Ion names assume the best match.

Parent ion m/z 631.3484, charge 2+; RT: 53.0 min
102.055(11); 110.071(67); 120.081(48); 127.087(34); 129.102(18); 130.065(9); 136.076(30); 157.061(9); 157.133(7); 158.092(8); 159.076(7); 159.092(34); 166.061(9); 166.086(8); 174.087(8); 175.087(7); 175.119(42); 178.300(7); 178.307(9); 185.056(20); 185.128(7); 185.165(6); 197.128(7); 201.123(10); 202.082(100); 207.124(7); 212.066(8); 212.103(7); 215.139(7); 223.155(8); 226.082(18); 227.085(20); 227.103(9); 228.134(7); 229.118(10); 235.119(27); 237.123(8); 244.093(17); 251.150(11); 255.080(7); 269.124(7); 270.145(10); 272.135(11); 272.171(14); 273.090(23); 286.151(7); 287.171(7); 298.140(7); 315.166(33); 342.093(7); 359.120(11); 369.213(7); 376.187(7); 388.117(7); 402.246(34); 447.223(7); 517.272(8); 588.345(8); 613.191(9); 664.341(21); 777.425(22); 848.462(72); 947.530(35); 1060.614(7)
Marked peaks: 120.081 imm. F, 157.133 int AI-CO, 158.092 y1-NH3, 174.087 a2, 175.119 y1, 185.056 b2-NH3, 185.128 int AI, 201.123 int DI-CO, 202.082 b2, 228.134 int NL, 229.118 int DI, 272.135 y2-NH3, 287.171 a3, 298.140 b3-NH3, 315.166 b3, 376.187 int IFD, 402.246 y3, 447.223 int AIFD, 517.272 y4, 664.341 y5, 777.425 y6, 848.462 y7, 947.530 y8, 1060.614 y9
Best match: SNLVAIFDINR
Reliability: 99%
Precursor error: -0.3 ppm
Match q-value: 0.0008
Protein match: transketolase (O3P69_006009, A0AAW0U555)
Species: Scylla paramamosain
Termini: one end was not made by the enzyme

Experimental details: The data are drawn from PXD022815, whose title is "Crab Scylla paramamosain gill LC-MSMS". The sample analysed here came from Scylla paramamosain. The protein sample was treated with trypsin for digestion. Data were collected with HCD fragmentation on Orbitrap Fusion Lumos.